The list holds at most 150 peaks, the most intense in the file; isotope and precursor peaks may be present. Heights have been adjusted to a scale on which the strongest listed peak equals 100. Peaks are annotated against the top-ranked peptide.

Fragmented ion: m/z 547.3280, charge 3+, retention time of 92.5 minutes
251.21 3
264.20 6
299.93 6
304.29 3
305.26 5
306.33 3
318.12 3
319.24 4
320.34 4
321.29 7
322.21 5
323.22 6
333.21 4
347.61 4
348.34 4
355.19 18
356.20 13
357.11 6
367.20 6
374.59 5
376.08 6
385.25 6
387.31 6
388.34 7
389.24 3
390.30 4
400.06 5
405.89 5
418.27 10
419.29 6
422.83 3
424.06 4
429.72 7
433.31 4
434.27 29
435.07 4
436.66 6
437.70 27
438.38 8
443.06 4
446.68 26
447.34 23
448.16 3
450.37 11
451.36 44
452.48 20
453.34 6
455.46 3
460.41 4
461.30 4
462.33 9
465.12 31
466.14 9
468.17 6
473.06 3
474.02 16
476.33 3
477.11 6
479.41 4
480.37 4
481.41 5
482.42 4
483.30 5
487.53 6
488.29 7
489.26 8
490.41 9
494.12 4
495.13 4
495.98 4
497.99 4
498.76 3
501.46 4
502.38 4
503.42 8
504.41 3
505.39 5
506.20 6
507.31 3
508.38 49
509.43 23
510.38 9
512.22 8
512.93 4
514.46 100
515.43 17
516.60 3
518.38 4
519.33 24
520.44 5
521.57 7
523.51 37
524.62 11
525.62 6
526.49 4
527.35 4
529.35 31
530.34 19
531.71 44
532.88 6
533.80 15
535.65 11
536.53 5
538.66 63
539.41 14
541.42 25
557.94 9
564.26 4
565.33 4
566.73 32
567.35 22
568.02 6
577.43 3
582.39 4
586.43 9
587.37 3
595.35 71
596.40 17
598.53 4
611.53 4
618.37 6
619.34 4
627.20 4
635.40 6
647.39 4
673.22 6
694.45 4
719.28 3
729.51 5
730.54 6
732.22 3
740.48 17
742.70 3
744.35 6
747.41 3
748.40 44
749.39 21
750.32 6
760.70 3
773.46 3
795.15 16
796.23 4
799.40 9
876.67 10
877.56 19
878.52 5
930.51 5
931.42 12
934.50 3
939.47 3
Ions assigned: 434.27 -> y1-NH3, 435.07 -> y1-NH3+i, 446.68 -> y6²⁺, 451.36 -> y1, 465.12 -> b6-H2O²⁺, 474.02 -> b6²⁺, 490.41 -> y2-H2O, 508.38 -> y2, 509.43 -> y2+i, 514.46 -> b7-H2O²⁺, 523.51 -> b7²⁺, 538.66 -> y8²⁺, 541.42 -> prec-H2O³⁺, 557.94 -> b8-H2O²⁺, 566.73 -> b8²⁺, 586.43 -> b9-H2O²⁺, 595.35 -> y3, 596.40 -> y3+i, 635.40 -> b3, 694.45 -> y4, 748.40 -> b4, 749.39 -> b4+i
Assignment: (tmtpro)-VC(cam)ALPTVSGK(tmtpro) (confidence 99%)
Modifications: a TMTpro tag on the N-terminus, carbamidomethylation on C2 and a TMTpro tag on K10
Bonds covered: 7 of 9
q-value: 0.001
From protein: M-phase inducer phosphatase 3 (CDC25C, P30307)
Residues: 289-298
Order not shown by the fragments: V1-C2, P5-T6

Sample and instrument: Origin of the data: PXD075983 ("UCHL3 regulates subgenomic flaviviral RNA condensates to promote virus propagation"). Source species: Homo sapiens. Conditions of this sample: strain: HEK293; material: streptavidin pulldown of cell lysate; extract: biotinylated proteins (BASU proximity labelling, streptavidin enrichment); mixed conditions: ZIKV sfRNA-BoxB or control RNA motif, Zika virus or mock infection. Protease for the digest: trypsin. These are CID spectra acquired on Q Exactive HF. Fragment tolerance: 0.5 m/z.